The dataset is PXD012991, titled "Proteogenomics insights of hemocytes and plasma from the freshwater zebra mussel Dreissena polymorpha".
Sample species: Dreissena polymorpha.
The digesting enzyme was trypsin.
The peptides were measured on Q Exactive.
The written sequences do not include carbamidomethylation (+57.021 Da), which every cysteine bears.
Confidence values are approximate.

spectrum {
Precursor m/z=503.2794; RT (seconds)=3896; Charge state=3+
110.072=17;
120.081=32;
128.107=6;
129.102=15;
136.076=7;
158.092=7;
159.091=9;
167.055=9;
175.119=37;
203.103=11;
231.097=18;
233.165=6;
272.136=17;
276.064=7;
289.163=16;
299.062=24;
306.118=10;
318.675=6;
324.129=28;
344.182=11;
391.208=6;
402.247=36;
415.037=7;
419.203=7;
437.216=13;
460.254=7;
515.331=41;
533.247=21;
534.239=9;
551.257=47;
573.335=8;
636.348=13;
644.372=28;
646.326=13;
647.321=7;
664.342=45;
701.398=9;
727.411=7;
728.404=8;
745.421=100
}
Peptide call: EGHINIVTELINR (very strong, 99%)
Modified residues: none; Molecular formula: C65H110N20O21; Share of listed intensity explained: 76%; Backbone bonds with an ion: 10 of 12; Precursor neutral mass: 1506.816 Da; Order taken from the database: E1-H3
Peak assignments:
110.07: imm. H
158.09: y1-17
175.12: y1
203.10: int TE-28
231.10: int TE
272.14: y2-17
289.16: y2
306.12: b3-18
324.13: b3
344.18: int TEL
402.25: y3
419.20: b4-18
437.22: b4
515.33: y4
533.25: b5-18
551.26: b5
636.35: a6
644.37: y5
646.33: b6-18
647.32: b6-17
664.34: b6
727.41: y6-18
745.42: y6